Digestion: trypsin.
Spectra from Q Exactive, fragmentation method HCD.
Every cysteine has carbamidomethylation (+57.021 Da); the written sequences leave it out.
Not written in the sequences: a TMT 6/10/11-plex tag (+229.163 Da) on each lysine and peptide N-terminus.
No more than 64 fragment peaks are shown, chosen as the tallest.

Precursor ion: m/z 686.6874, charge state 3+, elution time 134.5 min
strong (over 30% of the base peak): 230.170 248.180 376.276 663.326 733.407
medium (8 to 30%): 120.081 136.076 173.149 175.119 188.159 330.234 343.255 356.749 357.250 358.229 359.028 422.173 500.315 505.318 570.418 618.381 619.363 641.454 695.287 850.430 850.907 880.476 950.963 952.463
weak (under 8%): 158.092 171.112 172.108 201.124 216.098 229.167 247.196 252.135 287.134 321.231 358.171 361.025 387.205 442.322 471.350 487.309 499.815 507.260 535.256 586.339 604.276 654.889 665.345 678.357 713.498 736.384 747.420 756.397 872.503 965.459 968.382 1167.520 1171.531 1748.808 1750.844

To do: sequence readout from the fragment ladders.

Precursor m/z 686.6874 at 3+ works out to 2057.040 Da neutral mass.

y ladder (C-terminus first), start = water + proton (19.018):
y1 376.276: +357.258 = K(+229.16)
y2 505.318: +129.042 = E
y3 665.345: +160.027 = C(+57.02)
y4 736.384: +71.039 = A
y5 850.430: +114.046 = N
y6 965.459: +115.029 = D
Gap between the last y ion and the whole peptide (MH+): 1092.59 = an unread stretch

With a proton (1.007) as the starting point, the b ladder from the N-terminus reads:
b1 358.229: +357.222 = Q with the terminal +229.16
b3 618.381: +260.152 = maybe F + L/I; order not shown
b4 733.407: +115.026 = D
b5 880.476: +147.069 = F

The complement of y 965.459 lies 213.12 from b 880.476: maybe G + R, or N + V; order not shown

From these steps alone: Q[gap 260.152]DF[gap 213.12]DNACEK.

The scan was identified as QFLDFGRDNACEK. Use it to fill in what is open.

FL accounts for the 260.152 gap (calc. 260.152).
GR accounts for the 213.12 gap (calc. 213.123).
Its calculated mass is 2057.041 Da, and the precursor gives 2057.040.

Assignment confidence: 0.99
Identified fragments: y1 (376.276) | y2 (505.318) | y3 (665.345) | y4 (736.384) | y5 (850.430) | y6 (965.459) | y9^2+ (663.326) | b1 (358.229) | b3 (618.381) | b4 (733.407) | b5 (880.476) | y2-H2O (487.309) | a1 (330.234) | F immonium (120.081) | whole tag (230.170)